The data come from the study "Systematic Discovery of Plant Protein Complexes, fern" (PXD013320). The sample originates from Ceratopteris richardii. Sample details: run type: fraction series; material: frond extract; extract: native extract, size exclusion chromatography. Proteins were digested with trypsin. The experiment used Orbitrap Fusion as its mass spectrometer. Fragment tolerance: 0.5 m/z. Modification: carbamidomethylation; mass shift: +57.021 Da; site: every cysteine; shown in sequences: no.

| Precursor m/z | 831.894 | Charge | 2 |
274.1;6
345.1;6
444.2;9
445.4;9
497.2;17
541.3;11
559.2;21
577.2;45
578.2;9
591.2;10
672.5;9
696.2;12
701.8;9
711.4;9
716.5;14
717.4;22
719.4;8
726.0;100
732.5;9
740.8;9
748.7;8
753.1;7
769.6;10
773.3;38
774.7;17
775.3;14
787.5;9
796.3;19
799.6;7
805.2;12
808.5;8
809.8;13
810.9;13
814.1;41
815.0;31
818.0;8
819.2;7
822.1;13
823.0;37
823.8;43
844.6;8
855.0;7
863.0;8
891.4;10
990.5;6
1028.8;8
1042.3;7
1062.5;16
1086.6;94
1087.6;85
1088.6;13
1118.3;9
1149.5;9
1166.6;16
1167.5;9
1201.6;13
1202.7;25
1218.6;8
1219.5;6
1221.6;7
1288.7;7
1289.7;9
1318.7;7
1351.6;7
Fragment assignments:
672.5	y6
773.3	y7
1086.6	y10
1201.6	y11
1288.7	y12
753.1	y14^2+
274.1	b3
577.2	b6
1218.6	b12
444.2	b5-H2O
559.2	b6-H2O
823.0	p-H2O^2+
823.8	p-NH3^2+
578.2	b6 iso1
1219.5	b12 iso1
First choice: TGDTSDPSETVQNALK, 99%
Matched intensity: 32%
Bond coverage: 8 of 15
Source protein: Cyanobacterial aminoacyl-tRNA synthetase CAAD domain-containing protein (KP509_25G072200, A0A8T2RRK3)
Taxon: Ceratopteris richardii
Observed mass: 1661.773 Da
Termini: one end was not made by the enzyme
Order taken from the database: T1-G2, P7-E9, V11-Q12, N13-K16